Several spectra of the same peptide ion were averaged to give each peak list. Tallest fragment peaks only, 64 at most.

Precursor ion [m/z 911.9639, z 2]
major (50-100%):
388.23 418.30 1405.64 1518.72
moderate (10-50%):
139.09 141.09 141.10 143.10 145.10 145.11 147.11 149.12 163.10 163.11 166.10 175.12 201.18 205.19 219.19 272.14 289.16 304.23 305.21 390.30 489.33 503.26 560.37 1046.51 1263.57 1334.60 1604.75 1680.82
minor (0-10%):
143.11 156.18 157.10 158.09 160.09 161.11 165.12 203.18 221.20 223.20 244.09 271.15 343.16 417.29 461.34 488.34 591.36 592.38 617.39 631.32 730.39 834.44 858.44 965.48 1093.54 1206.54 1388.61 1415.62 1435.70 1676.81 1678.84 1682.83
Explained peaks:
| m/z | ion |
|---|---|
| 175.12 | y(1) +R |
| 289.16 | y(2) +N |
| 388.23 | y(3) +V |
| 503.26 | y(4) +D |
| 631.32 | y(5) +Q |
| 730.39 | y(6) +V |
| 858.44 | y(7) +Q |
| 1046.51 | y(9) +GM |
| 1206.54 | y(10) +C(cam) |
| 1263.57 | y(11) +G |
| 1334.60 | y(12) +A |
| 1405.64 | y(13) +A |
| 418.30 | b(1) +(itraq8)-I |
| 489.33 | b(2) +A |
| 560.37 | b(3) +A |
| 617.39 | b(4) +G |
| 834.44 | b(6) +C(cam)G |
| 965.48 | b(7) +M |
| 1093.54 | b(8) +Q |
| 1435.70 | b(11) +VQD |
| 158.09 | y(1)-NH3 |
| 271.15 | y(2)-H2O |
| 272.14 | y(2)-NH3 |
| 1388.61 | y(13)-NH3 |
| 390.30 | a(1) |
| 461.34 | a(2) |
| 244.09 | int(QD) |
| 343.16 | int(VQD) |
| 305.21 | intact tag |
Top candidate: (itraq8)-IAAGC(cam)GMQVQDVNR
Reliability: 99%
PTMs: an iTRAQ 8-plex tag on the N-terminus and carbamidomethylation on C5
Formula: C67[13C]7H127N24[15N]O24S2
Share of listed intensity explained: 57%
Bonds covered: 13 of 13
Protein's organism: Escherichia coli
Order taken from the database: none

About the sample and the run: The biological source of the sample is Escherichia coli. Frag. method: HCD.